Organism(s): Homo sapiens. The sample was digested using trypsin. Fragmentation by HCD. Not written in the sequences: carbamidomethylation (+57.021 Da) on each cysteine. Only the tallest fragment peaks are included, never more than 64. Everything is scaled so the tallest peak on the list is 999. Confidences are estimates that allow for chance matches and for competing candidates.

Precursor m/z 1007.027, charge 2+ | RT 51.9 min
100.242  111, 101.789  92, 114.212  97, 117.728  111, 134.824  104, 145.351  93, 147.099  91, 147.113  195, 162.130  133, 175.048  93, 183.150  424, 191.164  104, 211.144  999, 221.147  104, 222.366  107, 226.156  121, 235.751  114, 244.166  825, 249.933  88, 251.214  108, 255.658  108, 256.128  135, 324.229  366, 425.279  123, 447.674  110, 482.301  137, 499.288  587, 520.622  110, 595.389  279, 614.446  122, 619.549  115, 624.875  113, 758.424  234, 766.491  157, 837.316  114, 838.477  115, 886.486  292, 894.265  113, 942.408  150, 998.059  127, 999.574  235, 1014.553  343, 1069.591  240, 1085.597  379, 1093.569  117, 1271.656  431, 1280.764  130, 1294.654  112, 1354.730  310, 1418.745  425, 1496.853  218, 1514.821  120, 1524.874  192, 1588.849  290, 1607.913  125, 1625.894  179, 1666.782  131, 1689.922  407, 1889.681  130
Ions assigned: 147.113 y1 +K; 244.166 y2 +P; 499.288 y5 +PGT; 1271.656 y12; 211.144 b2 +PL; 324.229 b3 +L; 425.279 b4 +T; 482.301 b5 +G; 595.389 b6 +L; 226.156 y2-H2O; 1294.654 b12-H2O; 183.150 a2; 256.128 int(TPG)
ID: PLLTGLM(ox)WAQQGTTPGTPK - 99%
Mods: oxidation on M7 | Elemental formula: C90H145N23O27S | Calculated monoisotopic mass: 2012.0401 Da | Matched intensity: 39% | Bonds covered: 9 of 18 | Protein: Mannosyl-oligosaccharide glucosidase (MOGS, Q13724) | Protein positions: 114-132 | Organism: Homo sapiens | Measured neutral mass: 2012.039 Da | Stretches of unproven order: P1-L2, W8-T14, P15-T17